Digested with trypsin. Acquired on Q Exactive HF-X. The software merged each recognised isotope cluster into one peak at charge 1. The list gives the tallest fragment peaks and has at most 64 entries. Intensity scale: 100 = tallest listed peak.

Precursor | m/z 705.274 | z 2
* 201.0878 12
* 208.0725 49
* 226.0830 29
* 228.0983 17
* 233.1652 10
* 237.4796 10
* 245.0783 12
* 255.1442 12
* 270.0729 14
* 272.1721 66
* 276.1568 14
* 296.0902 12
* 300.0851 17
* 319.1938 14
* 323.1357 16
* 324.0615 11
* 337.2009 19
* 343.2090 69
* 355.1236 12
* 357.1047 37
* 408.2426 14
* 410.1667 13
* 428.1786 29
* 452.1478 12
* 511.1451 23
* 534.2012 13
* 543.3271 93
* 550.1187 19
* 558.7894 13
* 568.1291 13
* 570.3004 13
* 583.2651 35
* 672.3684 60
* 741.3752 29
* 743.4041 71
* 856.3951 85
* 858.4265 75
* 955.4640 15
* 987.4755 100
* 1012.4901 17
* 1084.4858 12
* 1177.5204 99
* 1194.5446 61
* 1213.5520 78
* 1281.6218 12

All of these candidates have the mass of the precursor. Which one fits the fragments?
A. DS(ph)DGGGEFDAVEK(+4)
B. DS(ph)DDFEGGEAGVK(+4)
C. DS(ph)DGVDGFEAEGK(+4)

Option C. Matched fragment ions of the b and y series: 2 for A, 1 for B and 6 for C.

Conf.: confident
Ion assignments:
300.0851,b3-H3PO4
319.1938,y3-H2O
337.2009,y3
357.1047,b4-H3PO4
408.2426,y4
741.3752,y7
856.3951,y8
955.4640,y9
1012.4901,y10